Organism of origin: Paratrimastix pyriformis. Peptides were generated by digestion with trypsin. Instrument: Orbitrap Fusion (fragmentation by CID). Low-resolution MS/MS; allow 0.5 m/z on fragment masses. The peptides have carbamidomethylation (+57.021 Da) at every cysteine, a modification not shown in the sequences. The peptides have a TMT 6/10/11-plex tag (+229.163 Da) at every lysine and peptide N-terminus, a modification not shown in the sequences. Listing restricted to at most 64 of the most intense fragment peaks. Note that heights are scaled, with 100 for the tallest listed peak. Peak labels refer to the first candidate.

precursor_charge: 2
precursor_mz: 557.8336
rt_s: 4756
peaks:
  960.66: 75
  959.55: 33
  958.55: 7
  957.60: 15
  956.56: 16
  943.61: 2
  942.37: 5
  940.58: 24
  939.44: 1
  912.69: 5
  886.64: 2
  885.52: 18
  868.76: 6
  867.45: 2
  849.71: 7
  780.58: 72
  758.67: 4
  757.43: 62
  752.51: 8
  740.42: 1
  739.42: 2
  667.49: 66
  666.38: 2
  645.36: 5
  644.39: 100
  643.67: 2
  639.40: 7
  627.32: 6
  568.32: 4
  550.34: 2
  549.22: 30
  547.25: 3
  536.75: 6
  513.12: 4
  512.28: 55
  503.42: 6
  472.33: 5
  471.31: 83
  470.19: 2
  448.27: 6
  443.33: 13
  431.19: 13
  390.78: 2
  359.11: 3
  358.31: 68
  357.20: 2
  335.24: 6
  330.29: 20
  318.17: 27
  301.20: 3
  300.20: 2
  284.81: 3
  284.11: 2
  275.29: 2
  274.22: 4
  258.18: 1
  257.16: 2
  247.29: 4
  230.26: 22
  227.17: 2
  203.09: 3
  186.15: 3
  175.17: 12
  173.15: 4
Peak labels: y1 175.17 | y4++ 274.22 | y2-NH3 318.17 | a1 330.29 | y2 335.24 | b1 358.31 | y3-NH3 431.19 | a2 443.33 | y3 448.27 | b2 471.31 | b2 13C 472.33 | y4 547.25 | b3 568.32 | y5-NH3 627.32 | y5 644.39 | y5 13C 645.36 | b4 667.49 | y6-H2O 739.42 | a5 752.51 | y6 757.43 | b5 780.58 | b6 940.58
Candidate peptides:
1. QLPVICR | 0.95
PTMs: only the fixed ones; Chemical formula: C46[13C]4H88N13[15N]O12S; Calculated monoisotopic mass: 1113.6531 Da; Precursor mass error: -0.4 ppm; Bond coverage: 6 of 6; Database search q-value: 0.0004; Measured neutral mass: 1113.653 Da; Residues the ladder does not order: none